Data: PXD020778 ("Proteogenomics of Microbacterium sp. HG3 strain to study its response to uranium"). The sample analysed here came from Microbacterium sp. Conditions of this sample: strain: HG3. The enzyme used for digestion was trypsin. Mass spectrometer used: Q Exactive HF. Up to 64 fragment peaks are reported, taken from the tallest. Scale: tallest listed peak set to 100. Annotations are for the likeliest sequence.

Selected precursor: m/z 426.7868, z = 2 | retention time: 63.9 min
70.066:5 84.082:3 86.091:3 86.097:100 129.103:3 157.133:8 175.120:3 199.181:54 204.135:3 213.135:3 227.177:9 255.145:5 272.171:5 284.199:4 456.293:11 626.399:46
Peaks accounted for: 86.097 imm(L/I); 199.181 a2; 626.399 y6; 456.293 y4; 227.177 b2; 70.066 imm(P); 272.171 y2; 255.145 y2-NH3; 284.199 b3; 175.120 y1
Peptide: LIGLAIPR
P(correct): 90%
Close rivals: LLGLALPR [10%]
Theoretical neutral mass: 851.5593 Da
Share of listed intensity explained: 91%
Backbone bonds with an ion: 5 of 7